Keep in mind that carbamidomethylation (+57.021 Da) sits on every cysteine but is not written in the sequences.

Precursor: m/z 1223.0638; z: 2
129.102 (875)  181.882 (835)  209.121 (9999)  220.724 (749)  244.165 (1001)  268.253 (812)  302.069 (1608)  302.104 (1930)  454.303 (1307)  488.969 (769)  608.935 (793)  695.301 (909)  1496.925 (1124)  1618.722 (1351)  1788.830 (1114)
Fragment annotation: 129.10 -> y1-H2O | 244.17 -> y2 | 454.30 -> y4 | 1618.72 -> y16 | 1788.83 -> y18
Putative peptide: GSYSYVAVGSSGDDLDAM(ox)AEPLPK
Confidence: low, 60%
Competing matches: anything else (low, 40%)
Neutral mass: 2444.113 Da

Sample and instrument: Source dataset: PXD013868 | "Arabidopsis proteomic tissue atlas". Derived from Arabidopsis thaliana. The sample: strain: Columbia-0; genotype: wild type. The peptides result from digestion with trypsin. Fragment spectra were generated by HCD and measured on Q Exactive HF.